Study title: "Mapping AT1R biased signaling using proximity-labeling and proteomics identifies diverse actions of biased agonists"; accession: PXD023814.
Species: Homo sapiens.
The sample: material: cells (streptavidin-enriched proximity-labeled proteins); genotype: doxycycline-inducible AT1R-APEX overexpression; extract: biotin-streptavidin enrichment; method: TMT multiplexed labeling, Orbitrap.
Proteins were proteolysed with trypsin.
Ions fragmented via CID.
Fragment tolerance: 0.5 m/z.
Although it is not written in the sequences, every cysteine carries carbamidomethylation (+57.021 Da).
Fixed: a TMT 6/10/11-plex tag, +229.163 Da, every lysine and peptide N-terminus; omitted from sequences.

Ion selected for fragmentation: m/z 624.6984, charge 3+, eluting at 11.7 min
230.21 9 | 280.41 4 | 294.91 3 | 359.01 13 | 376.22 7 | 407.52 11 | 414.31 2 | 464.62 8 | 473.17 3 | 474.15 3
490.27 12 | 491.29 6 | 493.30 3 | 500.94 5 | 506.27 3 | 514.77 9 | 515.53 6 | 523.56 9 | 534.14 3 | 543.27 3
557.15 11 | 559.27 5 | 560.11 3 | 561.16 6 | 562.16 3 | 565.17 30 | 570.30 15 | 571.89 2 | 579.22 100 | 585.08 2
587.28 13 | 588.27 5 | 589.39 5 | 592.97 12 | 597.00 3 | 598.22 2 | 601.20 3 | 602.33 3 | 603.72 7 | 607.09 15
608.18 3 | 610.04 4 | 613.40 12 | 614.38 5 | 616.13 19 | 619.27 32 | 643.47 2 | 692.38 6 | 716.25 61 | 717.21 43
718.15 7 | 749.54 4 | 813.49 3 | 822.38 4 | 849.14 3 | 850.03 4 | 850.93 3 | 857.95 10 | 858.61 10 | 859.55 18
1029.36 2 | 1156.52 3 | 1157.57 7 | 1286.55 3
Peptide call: KPENTQPENK - 99%
Mods: only the fixed ones | Molecular formula: C73[13C]12H141N18[15N]3O25 | Calculated mass: 1871.0721 Da | Error: +0.7 ppm | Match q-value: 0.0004 | From protein: Centrosomal protein of 97 kDa (CEP97, Q8IW35) | Protein positions: 517-526 | Species: Homo sapiens
Fragment ions:
- 376.22: y1
- 407.52: b3++
- 490.27: y2
- 514.77: b5++
- 559.27: a1
- 570.30: b6-NH3++ or b6-H2O++
- 579.22: b6++
- 587.28: b1
- 588.27: b1 isotope
- 601.20: y3-H2O
- 602.33: y3-NH3
- 619.27: y3
- 643.47: y9++
- 716.25: y4
- 813.49: b3
- 1156.52: b6